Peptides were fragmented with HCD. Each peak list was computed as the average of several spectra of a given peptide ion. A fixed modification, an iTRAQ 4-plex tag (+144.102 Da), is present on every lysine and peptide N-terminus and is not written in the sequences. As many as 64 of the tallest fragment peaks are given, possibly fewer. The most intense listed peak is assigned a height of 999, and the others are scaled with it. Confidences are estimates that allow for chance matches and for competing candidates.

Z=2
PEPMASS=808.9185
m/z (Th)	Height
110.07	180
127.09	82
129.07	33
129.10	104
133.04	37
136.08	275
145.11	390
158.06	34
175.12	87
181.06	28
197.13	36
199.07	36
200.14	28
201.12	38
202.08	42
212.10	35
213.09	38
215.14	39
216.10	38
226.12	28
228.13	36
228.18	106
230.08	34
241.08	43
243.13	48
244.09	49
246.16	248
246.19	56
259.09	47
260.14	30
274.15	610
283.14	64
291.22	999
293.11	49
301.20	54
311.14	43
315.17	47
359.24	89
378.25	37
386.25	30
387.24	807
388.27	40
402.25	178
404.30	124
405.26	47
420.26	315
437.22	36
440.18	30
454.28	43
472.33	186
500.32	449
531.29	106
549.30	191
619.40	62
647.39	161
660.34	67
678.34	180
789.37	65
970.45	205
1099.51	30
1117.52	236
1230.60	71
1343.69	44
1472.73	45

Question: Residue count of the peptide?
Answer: 10 residues in total.

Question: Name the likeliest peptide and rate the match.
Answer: ELIFYEEEEK
Confidence: high

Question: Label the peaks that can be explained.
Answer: 136.08 Y immonium; 145.11 cleaved tag; 241.08 EE-H2O internal; 246.16 a1+; 259.09 EE internal; 274.15 b1+; 283.14 FY-CO internal; 291.22 y1+; 293.11 YE internal; 311.14 FY internal; 359.24 a2+; 387.24 b2+; 402.25 y2-H2O+; 420.26 y2+; 440.18 FYE internal; 472.33 a3+; 500.32 b3+; 531.29 y3-H2O+; 549.30 y3+; 619.40 a4+; 647.39 b4+; 660.34 y4-H2O+; 678.34 y4+; 789.37 y5-H2O+; 970.45 y6+; 1099.51 y7-H2O+; 1117.52 y7+; 1230.60 y8+; 1343.69 y9+

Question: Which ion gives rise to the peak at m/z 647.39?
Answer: The signal at m/z 647.39 corresponds to b4+, namely the first 4 residues (ELIF), charge 1+.

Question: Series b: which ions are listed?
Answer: b1, b2, b3 and b4.